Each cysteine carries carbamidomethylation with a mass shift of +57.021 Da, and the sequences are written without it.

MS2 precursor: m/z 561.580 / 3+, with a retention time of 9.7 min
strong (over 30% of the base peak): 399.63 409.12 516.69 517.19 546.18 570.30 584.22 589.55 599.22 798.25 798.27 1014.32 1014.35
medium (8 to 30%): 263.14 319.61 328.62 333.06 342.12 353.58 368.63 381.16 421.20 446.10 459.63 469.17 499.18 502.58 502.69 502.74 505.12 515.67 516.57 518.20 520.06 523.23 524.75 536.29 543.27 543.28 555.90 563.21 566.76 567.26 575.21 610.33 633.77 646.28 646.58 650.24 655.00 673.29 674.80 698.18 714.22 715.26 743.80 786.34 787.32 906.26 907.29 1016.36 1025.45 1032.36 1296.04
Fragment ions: nothing assigned
Candidate: none found

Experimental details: The study asks how antifreeze protein III (AFP III) protects cynomolgus macaque sperm during cryopreservation. Sperm proteomes of three groups were compared: fresh sperm, sperm frozen-thawed without AFP III, and sperm frozen-thawed with 0.1 µg/ml AFP III. Washed sperm were sonicated in lysis buffer, and protein was quantified by BCA and digested with trypsin. Peptides were separated on a 25 cm C18 column with a nanoElute UHPLC and analysed label-free on a timsTOF Pro in PASEF mode. Recorded for this sample: organism: Macaca fascicularis; material: sperm. The sample was digested using trypsin. MS/MS acquired on timsTOF Pro.